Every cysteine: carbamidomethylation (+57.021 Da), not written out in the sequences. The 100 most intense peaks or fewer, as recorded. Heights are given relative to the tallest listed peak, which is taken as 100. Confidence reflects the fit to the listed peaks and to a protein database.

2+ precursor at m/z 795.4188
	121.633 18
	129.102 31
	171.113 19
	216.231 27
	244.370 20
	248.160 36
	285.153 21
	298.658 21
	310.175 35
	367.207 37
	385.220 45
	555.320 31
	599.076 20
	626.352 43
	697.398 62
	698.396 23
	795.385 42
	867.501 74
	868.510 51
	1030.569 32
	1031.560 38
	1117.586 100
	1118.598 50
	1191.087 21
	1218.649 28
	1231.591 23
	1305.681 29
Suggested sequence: IGNSTSYGLAAGIHTK
Confidence: 0.99
Alternative assignments: none
Chemical formula: C69H112N20O23
Cleavages seen: 11 of 15
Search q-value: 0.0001
Source protein: Aldehyde dehydrogenase (ASPBRDRAFT_194438, A0A1L9UPC5)
Position in protein: 416-431
Stretches of unproven order: I1-G2, G8-L9, G12-I13, T15-K16
Assignments: 129.102 [y1-18] | 171.113 [b2] | 248.160 [y2] | 285.153 [b3] | 367.207 [y3-18] | 385.220 [y3] | 555.320 [y5] | 626.352 [y6] | 697.398 [y7] | 698.396 [y7 isotope] | 867.501 [y9] | 868.510 [y9 isotope] | 1030.569 [y10] | 1117.586 [y11] | 1118.598 [y11 isotope] | 1218.649 [y12] | 1305.681 [y13]

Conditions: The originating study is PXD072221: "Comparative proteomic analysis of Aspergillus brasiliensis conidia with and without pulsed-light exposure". The specimen is from Aspergillus brasiliensis CBS 101740. Sample details: strain: CBS 101740; material: conidia; treatment: untreated control; dose: 0 J/cm2. Proteolytic enzyme: trypsin. The mass spectrometer used for acquisition was Q Exactive HF.